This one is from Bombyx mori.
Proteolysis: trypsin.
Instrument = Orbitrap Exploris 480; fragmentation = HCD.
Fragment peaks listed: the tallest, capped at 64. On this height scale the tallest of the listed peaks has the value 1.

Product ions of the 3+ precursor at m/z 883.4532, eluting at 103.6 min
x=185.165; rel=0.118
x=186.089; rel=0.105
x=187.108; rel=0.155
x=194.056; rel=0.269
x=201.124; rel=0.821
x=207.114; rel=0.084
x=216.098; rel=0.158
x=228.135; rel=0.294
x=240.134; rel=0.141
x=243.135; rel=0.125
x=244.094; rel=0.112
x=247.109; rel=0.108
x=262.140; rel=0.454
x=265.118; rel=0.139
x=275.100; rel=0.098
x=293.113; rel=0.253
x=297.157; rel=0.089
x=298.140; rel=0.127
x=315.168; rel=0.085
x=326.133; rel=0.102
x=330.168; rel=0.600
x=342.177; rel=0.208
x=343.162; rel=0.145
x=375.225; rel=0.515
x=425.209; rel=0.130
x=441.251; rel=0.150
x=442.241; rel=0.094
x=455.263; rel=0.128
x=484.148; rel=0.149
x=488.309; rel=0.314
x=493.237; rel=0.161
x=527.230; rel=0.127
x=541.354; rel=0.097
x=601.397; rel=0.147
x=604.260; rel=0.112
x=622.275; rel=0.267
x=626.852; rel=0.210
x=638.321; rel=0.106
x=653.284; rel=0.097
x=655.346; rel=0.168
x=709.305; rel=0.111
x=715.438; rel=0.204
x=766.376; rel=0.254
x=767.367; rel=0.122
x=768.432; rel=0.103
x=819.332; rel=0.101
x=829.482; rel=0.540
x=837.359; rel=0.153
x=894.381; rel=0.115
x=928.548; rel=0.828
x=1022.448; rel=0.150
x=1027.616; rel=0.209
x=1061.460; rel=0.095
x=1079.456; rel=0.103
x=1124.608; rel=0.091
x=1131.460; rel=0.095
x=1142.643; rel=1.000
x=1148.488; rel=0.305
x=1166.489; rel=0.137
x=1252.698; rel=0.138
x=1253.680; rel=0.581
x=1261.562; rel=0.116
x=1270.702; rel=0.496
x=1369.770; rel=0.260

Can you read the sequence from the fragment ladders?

Neutral mass 2647.338 Da (precursor m/z 883.4532, 3+).

y series, C-terminal end first, starting from the mass of water plus a proton (19.018):
y2 262.140: +243.122 = perhaps D + K, or R + S (order unknown)
y3 375.225: +113.085 = L/I
y4 488.309: +113.084 = L/I
y5 601.397: +113.088 = L/I
y6 715.438: +114.041 = N
y7 829.482: +114.044 = N
y8 928.548: +99.066 = V
y9 1027.616: +99.068 = V
y10 1142.643: +115.027 = a mass that would fit D
y11 1270.702: +128.059 = Q
y12 1369.770: +99.068 = V
End of the y ladder to MH+: 1278.58 = a gap, not read here

The b ions, taken from the N-terminus, build up from a proton (1.007):
b2 201.124: +200.117 = perhaps L/I + S, or T + V (order unknown)
b3 330.168: +129.044 = E
b4 493.237: +163.069 = Y
b5 622.275: +129.038 = E
b6 709.305: +87.030 = S
b7 837.359: +128.054 = Q
b8 894.381: +57.022 = G
b9 1022.448: +128.067 = Q
b10 1079.456: +57.008 = G
b11 1166.489: +87.033 = S

The complement of y 1369.770 lies 113.09 from b 1166.489: L/I

These singly charged ions give only part of the sequence: <gap 200.117>EYESQGQGSLVQ<gap 115.027>VVNNLLL<gap 243.122>. Mass does not tell L from I, so L stands for either.

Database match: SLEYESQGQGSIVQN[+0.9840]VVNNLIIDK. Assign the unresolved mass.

SL accounts for the 200.117 gap (calc. 200.116).
N[+0.9840] accounts for the 115.027 gap (calc. 115.027).
DK accounts for the 243.122 gap (calc. 243.122).
Whole peptide: calculated 2647.334 Da, measured 2647.338.

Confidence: 0.99
Ion assignments: 186.089: int(QG); 201.124: b2; 216.098: int(SQ); 228.135: int(VQ); 243.135: int(LE); 244.094: int(QN[+0.9840]); 262.140: y2; 265.118: int(EY-CO); 293.113: int(EY); 330.168: b3; 342.177: int(NNL); 343.162: int(VQN[+0.9840]); 375.225: y3; 455.263: int(NNLI); 488.309: y4; 493.237: b4; 601.397: y5; 604.260: b5-H2O; 622.275: b5; 626.852: y11-H2O++; 709.305: b6; 715.438: y6; 829.482: y7; 837.359: b7; 894.381: b8; 928.548: y8; 1022.448: b9; 1027.616: y9; 1061.460: b10-H2O; 1079.456: b10; 1142.643: y10; 1148.488: b11-H2O; 1166.489: b11; 1252.698: y11-H2O; 1253.680: y11-NH3; 1261.562: b12-H2O; 1270.702: y11; 1369.770: y12